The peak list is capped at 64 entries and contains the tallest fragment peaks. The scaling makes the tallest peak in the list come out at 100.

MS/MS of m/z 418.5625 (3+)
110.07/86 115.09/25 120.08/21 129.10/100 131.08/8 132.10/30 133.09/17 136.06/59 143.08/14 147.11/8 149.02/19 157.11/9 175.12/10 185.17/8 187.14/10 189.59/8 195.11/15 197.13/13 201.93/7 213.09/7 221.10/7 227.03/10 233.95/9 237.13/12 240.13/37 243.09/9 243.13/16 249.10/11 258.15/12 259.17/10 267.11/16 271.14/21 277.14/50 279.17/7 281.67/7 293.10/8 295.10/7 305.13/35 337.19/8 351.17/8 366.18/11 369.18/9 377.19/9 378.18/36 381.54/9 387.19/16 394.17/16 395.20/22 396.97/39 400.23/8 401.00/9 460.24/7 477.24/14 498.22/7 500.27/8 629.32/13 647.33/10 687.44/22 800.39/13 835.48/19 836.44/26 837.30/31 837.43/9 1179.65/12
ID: KEHVIEKEEL
Reliability: 0.90
Calculated monoisotopic mass: 1252.6663 Da
Share of listed intensity explained: 29%
Bonds covered: 4 of 9
Source protein: Trafficking kinesin-binding protein 2 (TRAK2, O60296)
Residues: 299-308
Fragment ions:
110.07/86[imm H] 115.09/25[unassigned] 120.08/21[unassigned] 129.10/100[unassigned] 131.08/8[unassigned] 132.10/30[y1] 133.09/17[unassigned] 136.06/59[unassigned] 143.08/14[unassigned] 147.11/8[unassigned] 149.02/19[unassigned] 157.11/9[unassigned] 175.12/10[unassigned] 185.17/8[unassigned] 187.14/10[unassigned] 189.59/8[b3-NH3²⁺] 195.11/15[unassigned] 197.13/13[unassigned] 201.93/7[unassigned] 213.09/7[unassigned] 221.10/7[unassigned] 227.03/10[unassigned] 233.95/9[unassigned] 237.13/12[unassigned] 240.13/37[b2-H2O] 243.09/9[unassigned] 243.13/16[y2-H2O] 249.10/11[unassigned] 258.15/12[b2] 259.17/10[unassigned] 267.11/16[unassigned] 271.14/21[unassigned] 277.14/50[unassigned] 279.17/7[unassigned] 281.67/7[unassigned] 293.10/8[unassigned] 295.10/7[unassigned] 305.13/35[unassigned] 337.19/8[unassigned] 351.17/8[unassigned] 366.18/11[internal EHV] 369.18/9[internal EKE-H2O] 377.19/9[b3-H2O] 378.18/36[b3-NH3] 381.54/9[unassigned] 387.19/16[internal EKE] 394.17/16[unassigned] 395.20/22[b3] 396.97/39[unassigned] 400.23/8[unassigned] 401.00/9[unassigned] 460.24/7[unassigned] 477.24/14[b4-NH3] 498.22/7[unassigned] 500.27/8[y4-H2O] 629.32/13[y5-H2O] 647.33/10[y5] 687.44/22[unassigned] 800.39/13[unassigned] 835.48/19[unassigned] 836.44/26[unassigned] 837.30/31[unassigned] 837.43/9[unassigned] 1179.65/12[unassigned]

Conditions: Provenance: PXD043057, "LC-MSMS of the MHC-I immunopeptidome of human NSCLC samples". Source organism: Homo sapiens. Sample conditions: material: lung tumor tissue; clinical group: non-small cell lung carcinoma; extract: MHC class I immunoprecipitation (W6/32), eluted peptides. There was no protease digestion in this experiment. The peptides were measured on orbitrap.